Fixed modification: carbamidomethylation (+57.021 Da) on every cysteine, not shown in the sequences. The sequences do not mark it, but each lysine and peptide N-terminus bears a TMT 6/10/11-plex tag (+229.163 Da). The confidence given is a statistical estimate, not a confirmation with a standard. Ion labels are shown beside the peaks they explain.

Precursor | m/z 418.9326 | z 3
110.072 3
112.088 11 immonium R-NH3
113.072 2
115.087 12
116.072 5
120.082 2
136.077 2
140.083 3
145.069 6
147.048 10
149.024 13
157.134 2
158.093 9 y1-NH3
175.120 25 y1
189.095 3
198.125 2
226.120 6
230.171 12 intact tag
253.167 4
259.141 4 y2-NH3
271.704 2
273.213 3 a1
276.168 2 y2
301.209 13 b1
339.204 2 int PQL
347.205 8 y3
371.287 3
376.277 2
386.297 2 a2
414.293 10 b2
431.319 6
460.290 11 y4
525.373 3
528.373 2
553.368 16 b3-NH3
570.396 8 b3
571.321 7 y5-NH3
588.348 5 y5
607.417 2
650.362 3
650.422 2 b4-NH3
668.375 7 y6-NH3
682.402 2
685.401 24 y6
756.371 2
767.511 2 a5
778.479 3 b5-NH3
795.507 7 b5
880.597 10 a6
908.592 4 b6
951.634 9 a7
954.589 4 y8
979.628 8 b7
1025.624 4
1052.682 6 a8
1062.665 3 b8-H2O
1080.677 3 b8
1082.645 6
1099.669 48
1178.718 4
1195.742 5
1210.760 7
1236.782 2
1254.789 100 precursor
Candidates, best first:
#1 ALRPQLATR	99%
Modified residues: only the fixed ones
Formula: C52[13C]4H100N17[15N]O14
Precursor error: -0.9 ppm
Share of listed intensity explained: 66%
Cleavages seen: 8 of 8
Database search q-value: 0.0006
Protein match: Pyridoxine 5'-phosphate synthase (pdxJ, Q0K8N6)
Position in protein: 66-74
Species: Cupriavidus necator

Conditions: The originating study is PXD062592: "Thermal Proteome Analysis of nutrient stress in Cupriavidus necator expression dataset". Organism of origin: Cupriavidus necator H16. The sample: strain: H16; material: cells. Proteins were proteolysed with trypsin. Spectrometer: Q Exactive. The software merged each recognised isotope cluster into one peak at charge 1.